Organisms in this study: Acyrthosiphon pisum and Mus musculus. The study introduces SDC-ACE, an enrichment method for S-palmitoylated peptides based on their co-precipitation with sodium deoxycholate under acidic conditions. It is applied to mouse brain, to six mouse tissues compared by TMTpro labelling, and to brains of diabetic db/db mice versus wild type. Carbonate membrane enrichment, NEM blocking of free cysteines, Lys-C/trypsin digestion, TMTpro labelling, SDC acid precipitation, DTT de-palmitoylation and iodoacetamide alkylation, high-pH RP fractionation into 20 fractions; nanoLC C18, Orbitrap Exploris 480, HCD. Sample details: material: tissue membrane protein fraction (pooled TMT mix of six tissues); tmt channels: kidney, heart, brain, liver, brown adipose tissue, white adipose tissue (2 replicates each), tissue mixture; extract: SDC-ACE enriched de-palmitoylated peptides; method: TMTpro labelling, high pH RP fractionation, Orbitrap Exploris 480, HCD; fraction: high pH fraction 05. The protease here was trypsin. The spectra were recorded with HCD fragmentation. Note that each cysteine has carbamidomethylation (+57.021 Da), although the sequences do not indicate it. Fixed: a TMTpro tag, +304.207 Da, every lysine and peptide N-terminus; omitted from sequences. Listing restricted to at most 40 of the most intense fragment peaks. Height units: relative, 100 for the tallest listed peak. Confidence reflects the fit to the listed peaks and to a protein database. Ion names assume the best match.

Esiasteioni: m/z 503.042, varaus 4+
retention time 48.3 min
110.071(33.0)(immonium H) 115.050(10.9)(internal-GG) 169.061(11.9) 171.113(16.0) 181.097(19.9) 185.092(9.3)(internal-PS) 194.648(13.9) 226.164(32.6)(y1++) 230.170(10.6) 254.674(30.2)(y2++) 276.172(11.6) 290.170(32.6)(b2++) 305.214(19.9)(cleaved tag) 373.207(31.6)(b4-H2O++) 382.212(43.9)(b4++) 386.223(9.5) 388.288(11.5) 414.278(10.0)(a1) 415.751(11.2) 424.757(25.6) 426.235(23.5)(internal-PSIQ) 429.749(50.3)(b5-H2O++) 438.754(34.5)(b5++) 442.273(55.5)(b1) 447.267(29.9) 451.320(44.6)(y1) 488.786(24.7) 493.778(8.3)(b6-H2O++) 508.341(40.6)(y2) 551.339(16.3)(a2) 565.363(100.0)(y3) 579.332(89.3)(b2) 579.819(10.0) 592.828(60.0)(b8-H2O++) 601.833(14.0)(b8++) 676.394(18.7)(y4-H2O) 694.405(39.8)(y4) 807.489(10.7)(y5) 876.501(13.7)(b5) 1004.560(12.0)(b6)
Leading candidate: HHPSIQPTLEGGK
Certainty: 0.99
Molecular formula: C77[13C]14H147N21[15N]4O25 | Matched intensity: 81% | Bond coverage: 10 of 12 | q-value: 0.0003 | Taxon: Mus musculus | Neutral mass: 2008.139 Da | Order not fixed by the main ion series: P3-S4, P7-T8